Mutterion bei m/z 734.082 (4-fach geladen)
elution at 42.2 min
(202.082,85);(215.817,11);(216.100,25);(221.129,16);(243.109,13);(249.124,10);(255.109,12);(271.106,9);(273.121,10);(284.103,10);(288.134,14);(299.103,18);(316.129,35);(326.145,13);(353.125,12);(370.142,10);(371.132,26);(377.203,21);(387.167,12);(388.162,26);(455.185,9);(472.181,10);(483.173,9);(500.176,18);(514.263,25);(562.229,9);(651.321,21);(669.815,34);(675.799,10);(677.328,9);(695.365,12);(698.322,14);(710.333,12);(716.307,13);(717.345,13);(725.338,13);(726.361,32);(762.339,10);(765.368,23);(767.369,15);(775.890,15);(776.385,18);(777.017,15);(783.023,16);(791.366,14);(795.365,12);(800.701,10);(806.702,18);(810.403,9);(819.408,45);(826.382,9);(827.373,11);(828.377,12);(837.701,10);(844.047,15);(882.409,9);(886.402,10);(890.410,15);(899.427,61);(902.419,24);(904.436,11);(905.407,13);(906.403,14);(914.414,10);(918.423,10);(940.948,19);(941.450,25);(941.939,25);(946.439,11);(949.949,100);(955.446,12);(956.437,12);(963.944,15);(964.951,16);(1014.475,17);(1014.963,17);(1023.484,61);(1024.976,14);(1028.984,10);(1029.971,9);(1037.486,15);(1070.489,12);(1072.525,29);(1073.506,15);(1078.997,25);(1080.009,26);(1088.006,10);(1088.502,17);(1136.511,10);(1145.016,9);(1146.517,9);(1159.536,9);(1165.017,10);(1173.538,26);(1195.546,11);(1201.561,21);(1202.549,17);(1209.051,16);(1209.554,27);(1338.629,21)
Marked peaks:
377.203 y3
514.263 y4
651.321 y5
765.368 y6
902.419 y7
1072.525 y9
1201.561 y10
1338.629 y11
669.815 y11++
726.361 y12++
775.890 y13++
819.408 y14++
899.427 y15++
949.949 y16++
1023.484 y17++
1088.006 y18++
1145.016 y19++
1173.538 y20++
1209.051 y21++
202.082 b2
388.162 b3
249.124 y4-NH3++
810.403 y14-H2O++
940.948 y16-H2O++
1014.475 y17-H2O++
1014.963 y17-NH3++
1078.997 y18-H2O++
1136.511 y19-NH3++
1165.017 y20-NH3++
371.132 b3-NH3
500.176 b4-NH3
243.109 AGN internal
288.134 WE-CO internal
316.129 WE internal
387.167 WEA internal
776.385 y13++ isotope
941.450 y16-H2O++ isotope
1088.502 y18++ isotope
1209.554 y21++ isotope
Rank 1: SNWEAGNT[Formyl]FTC[Carbamidomethyl]SVLHEGLHNHHTEK (likely, 75%); else SNWEAGNTFT[Formyl]C[Carbamidomethyl]SVLHEGLHNHHTEK (unlikely, 10%)
Observed mass: 2932.299 Da

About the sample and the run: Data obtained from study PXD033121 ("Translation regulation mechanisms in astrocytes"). This one is from Mus musculus. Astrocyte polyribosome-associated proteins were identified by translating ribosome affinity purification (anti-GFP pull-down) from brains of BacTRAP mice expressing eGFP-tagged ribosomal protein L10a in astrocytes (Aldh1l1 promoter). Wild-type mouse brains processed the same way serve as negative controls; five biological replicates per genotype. Digestion protease: trypsin. Instrument: Q Exactive HF (fragmentation by HCD).